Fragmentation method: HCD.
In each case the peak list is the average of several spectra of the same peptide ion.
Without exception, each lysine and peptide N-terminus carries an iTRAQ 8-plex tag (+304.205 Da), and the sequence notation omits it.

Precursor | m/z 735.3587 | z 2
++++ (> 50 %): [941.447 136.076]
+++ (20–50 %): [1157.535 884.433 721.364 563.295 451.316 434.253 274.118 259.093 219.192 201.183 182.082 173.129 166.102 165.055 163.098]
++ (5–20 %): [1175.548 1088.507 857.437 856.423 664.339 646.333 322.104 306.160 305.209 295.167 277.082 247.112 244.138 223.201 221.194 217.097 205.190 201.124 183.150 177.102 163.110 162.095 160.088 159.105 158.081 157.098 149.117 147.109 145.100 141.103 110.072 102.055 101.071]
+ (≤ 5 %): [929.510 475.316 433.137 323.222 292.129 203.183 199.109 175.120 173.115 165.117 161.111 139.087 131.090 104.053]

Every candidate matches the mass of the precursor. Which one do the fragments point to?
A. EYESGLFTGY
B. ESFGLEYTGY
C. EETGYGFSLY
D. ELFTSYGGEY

Answer: C
b and y ions matched: 2 for A, 2 for B, 10 for C and 2 for D.

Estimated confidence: 99%
Labelled peaks:
- 102.055: E immonium
- 136.076: Y immonium
- 173.129: int SL-CO
- 182.082: y1
- 201.124: int SL
- 274.118: int GFS-H2O
- 292.129: int GFS
- 295.167: y2
- 305.209: tag ion
- 434.253: b1
- 563.295: b2
- 646.333: b3-H2O
- 664.339: b3
- 721.364: b4
- 856.423: a5
- 857.437: a5 isotope
- 884.433: b5
- 941.447: b6
- 1088.507: b7
- 1157.535: b8-H2O
- 1175.548: b8